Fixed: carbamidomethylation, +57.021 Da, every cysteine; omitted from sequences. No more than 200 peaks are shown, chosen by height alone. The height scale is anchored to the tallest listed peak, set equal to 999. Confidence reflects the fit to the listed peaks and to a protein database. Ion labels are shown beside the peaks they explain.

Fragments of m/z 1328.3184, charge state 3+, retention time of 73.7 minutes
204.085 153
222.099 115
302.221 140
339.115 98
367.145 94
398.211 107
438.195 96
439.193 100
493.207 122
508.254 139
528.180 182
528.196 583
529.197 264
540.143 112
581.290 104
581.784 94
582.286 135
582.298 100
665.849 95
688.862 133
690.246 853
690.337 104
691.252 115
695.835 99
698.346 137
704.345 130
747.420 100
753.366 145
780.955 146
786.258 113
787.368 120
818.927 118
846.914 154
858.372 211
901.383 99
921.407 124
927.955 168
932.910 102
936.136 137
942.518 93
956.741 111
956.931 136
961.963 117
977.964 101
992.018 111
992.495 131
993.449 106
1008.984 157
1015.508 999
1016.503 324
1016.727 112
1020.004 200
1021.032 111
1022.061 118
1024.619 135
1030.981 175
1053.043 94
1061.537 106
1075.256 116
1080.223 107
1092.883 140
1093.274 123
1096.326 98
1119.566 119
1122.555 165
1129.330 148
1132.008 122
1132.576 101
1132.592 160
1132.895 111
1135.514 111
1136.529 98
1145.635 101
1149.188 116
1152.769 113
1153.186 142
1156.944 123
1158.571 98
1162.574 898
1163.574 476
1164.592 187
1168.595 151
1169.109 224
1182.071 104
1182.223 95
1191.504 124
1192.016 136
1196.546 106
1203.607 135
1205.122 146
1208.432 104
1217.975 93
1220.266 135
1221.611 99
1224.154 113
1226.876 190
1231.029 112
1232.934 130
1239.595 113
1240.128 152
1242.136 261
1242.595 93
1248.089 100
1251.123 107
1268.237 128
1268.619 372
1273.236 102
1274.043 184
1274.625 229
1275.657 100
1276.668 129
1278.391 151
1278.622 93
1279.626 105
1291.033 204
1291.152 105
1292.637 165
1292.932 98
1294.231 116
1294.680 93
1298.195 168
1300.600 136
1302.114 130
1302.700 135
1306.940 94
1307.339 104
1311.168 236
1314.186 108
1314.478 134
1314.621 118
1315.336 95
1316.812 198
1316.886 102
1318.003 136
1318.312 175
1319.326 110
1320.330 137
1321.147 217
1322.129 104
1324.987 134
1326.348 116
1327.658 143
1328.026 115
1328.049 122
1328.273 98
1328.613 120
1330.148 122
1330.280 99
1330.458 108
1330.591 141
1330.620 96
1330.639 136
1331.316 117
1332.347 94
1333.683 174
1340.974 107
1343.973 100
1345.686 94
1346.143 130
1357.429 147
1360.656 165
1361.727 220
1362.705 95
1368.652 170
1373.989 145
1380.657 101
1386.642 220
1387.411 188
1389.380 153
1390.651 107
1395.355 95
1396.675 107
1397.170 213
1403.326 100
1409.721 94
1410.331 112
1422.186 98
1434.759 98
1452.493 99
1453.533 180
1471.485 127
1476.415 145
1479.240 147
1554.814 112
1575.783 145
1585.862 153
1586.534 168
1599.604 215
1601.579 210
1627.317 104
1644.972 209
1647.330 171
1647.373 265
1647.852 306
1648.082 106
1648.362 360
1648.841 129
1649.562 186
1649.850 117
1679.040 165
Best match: no peptide assigned
Observed mass: 3981.933 Da

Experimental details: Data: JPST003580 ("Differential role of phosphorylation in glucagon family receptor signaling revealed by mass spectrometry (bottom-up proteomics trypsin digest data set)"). Taxon: Homo sapiens. The sample: strain: FreeStyle 293-F; material: cells; treatment: vehicle (DMSO); time: 10 min. Enzyme used for proteolysis: trypsin.